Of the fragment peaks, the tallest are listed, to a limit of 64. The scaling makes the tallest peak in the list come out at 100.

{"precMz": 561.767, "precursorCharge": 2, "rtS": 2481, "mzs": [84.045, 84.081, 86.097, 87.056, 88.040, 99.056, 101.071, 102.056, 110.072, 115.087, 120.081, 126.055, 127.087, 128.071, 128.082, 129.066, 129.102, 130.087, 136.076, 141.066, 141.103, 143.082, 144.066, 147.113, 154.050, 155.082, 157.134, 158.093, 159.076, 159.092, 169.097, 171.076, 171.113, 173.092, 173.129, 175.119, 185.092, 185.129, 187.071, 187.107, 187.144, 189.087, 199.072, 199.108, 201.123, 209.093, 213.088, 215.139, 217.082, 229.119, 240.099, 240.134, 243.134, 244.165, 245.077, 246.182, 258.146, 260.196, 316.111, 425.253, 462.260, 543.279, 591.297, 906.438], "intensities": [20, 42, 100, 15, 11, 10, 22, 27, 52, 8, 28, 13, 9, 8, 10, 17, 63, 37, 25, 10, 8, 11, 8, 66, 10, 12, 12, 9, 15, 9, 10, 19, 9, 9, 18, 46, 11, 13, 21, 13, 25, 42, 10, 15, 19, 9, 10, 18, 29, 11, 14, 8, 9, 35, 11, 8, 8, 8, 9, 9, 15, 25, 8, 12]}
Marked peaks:
y1: 147.113
y4: 462.260
y5: 591.297
y8: 906.438
b2: 217.082
y1-H2O: 129.102
y1-NH3: 130.087
y2-H2O: 258.146
b2-H2O: 199.072
a2: 189.087
immonium E-H2O: 84.045
immonium K-NH3: 84.081
immonium L/I: 86.097
immonium D: 88.040
immonium E: 102.056
Hits:
- SEDSLESVEK: fairly confident
Mods: none | Matched intensity: 40% | Bonds covered: 4 of 9 | Neutral mass: 1121.519 Da

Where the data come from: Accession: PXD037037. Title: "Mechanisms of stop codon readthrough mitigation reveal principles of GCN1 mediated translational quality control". The study covers Caenorhabditis elegans and Homo sapiens. Digestion enzyme: trypsin. The measurements used Q Exactive HF as the mass spectrometer and HCD for fragmentation.